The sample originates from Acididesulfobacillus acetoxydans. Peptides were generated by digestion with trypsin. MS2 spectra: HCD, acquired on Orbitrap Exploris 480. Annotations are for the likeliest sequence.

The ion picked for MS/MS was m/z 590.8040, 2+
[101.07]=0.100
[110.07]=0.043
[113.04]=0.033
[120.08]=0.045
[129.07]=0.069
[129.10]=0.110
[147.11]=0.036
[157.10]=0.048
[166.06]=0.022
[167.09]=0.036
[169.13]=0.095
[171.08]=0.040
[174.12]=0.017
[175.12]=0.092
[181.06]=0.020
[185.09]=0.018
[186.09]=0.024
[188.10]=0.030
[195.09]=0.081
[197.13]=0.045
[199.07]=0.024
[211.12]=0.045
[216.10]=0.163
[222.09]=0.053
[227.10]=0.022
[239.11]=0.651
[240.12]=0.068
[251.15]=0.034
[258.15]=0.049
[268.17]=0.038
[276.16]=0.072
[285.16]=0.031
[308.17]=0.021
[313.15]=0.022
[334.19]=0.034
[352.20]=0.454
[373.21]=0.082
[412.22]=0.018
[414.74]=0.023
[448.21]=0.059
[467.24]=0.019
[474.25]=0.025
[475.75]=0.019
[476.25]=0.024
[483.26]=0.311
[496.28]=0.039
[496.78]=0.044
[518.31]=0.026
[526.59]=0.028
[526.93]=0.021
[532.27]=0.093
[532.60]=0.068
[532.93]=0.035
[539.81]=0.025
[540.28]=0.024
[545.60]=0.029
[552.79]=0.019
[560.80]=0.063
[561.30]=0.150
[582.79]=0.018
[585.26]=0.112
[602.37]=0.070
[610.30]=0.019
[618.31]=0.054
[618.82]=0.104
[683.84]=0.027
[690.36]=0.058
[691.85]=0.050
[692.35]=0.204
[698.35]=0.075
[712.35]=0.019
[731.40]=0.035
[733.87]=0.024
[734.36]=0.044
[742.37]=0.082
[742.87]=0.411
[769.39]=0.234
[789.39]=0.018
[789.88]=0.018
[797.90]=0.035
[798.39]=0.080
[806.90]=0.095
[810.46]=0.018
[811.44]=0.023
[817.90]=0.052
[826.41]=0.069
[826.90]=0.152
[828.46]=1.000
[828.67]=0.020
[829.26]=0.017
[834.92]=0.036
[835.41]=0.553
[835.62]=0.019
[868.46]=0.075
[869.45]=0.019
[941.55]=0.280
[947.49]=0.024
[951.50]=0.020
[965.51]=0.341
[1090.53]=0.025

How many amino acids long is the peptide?
Its length is 11 residues.

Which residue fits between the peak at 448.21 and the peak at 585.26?
The step is 137.05; histidine (H) has residue mass 137.06 and matches it.

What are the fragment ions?
- y(1), 147.11
- y(2), 276.16
- y(4), 448.21
- y(5), 585.26
- y(6), 698.35
- y(7), 769.39
- y(8), 868.46
- y(9), 965.51
- y(10)²⁺, 540.28
- b(2), 216.10
- b(3), 313.15
- b(4), 412.22
- b(5), 483.26
- y(1)-H2O, 129.10
- y(2)-H2O, 258.15
- y(9)-H2O, 947.49
- y(9)-H2O²⁺, 474.25
- b(2)-NH3, 199.07
- a(2), 188.10
- a(3), 285.16
- int. PVA, 268.17
- int. LHG, 308.17
- int. PVALH, 518.31
- imm(H), 110.07

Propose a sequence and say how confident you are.
TNPVALHGDEK (confidence 0.99)

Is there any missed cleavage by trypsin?
None were missed.